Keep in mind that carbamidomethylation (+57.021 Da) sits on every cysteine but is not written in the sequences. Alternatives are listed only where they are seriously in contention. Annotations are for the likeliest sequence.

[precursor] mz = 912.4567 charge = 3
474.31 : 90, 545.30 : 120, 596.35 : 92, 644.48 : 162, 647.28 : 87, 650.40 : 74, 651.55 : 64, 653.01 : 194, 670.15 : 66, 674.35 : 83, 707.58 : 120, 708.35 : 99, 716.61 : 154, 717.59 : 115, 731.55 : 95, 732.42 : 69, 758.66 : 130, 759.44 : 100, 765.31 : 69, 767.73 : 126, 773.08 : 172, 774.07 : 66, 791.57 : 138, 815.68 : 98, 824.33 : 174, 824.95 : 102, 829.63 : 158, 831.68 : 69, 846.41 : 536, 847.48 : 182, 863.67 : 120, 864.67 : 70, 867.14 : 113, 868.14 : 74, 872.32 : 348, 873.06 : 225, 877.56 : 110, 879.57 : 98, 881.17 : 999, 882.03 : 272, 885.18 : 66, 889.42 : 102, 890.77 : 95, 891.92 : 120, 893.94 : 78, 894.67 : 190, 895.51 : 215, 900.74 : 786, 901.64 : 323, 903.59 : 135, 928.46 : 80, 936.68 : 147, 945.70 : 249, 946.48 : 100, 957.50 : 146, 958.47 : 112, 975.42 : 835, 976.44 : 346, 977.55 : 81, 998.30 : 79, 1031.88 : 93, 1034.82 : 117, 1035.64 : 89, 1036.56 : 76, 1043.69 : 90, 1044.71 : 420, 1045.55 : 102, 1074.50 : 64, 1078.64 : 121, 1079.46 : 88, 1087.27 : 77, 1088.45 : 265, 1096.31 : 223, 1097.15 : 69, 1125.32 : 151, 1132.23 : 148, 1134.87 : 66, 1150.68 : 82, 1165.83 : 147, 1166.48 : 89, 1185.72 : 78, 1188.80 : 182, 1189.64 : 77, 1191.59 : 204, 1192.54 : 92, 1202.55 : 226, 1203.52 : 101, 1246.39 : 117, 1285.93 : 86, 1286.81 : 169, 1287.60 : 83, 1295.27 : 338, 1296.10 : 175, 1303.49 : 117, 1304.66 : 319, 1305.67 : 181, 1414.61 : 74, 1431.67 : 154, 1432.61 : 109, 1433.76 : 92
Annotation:
474.31,y(4)
545.30,y(5) +A
674.35,y(6) +E
846.41,y(8) +N(+0.98)G
975.42,y(9) +E
1088.45,y(10) +I
1202.55,y(11) +N
1303.49,y(12) +T
1431.67,y(14) +GA
773.08,y(15)^2 +I
829.63,y(16)^2 +L
1043.69,y(20)^2
650.40,b(6)
1191.59,b(11)
596.35,b(11)^2
1304.66,b(12) +I
653.01,b(12)^2
824.33,b(16)^2
881.17,b(17)^2 +I
945.70,b(18)^2 +E
1096.31,b(21)^2 +N(+0.98)GE
1188.80,b(23)^2 +AN
1295.27,b(25)^2 +NV
847.48,y(8)+i
976.44,y(9)+i
1192.54,b(11)+i
1203.52,y(11)+i
1305.67,b(12)+i
1432.61,y(14)+i
Candidate sequences: {"GHLDNISNNLLIGATNIEN(+0.98)GEANNVK": "95%"}
Modifications: deamidation on N19
Chemical formula: C114H187N35O43
Theoretical neutral mass: 2734.3522 Da
Cleavages seen: 14 of 25
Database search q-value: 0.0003
Measured neutral mass: 2734.348 Da
Order not fixed by the main ion series: G1-I6, S7-L10, G13-A14, N19-G20, N24-V25

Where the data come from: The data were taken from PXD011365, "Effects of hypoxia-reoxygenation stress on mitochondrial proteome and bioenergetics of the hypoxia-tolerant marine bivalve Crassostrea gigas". This sample is of Magallana gigas origin. Conditions of this sample: material: gill mitochondria; extract: phosphoprotein-enriched mitochondrial proteins. Digestion of the proteins employed trypsin. The fragment scans are low resolution (about ±0.5 m/z).